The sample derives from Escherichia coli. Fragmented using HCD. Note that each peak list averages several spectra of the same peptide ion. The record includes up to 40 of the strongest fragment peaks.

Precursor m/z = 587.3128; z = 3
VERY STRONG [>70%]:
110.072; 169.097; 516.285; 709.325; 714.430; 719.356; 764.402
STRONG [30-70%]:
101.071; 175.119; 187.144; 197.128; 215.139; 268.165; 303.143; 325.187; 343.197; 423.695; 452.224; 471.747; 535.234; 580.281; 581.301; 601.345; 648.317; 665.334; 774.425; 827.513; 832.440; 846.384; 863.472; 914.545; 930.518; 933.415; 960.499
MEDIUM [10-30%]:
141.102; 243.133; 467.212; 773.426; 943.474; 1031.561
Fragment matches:
175.119 y1
452.224 y3
580.281 y4
709.325 y5
846.384 y6
423.695 y6^2
933.415 y7
467.212 y7^2
601.345 b5
714.430 b6
827.513 b7
914.545 b8
303.143 b2-NH3
101.071 Imm-Q
110.072 Imm-H
Sequence: YRPALILSHEQYNR
How sure: 99%
Modified residues: none; Chemical formula: C79H122N24O22; Monoisotopic mass: 1758.9166 Da; Order taken from the database: Y1-L5, Y12-N13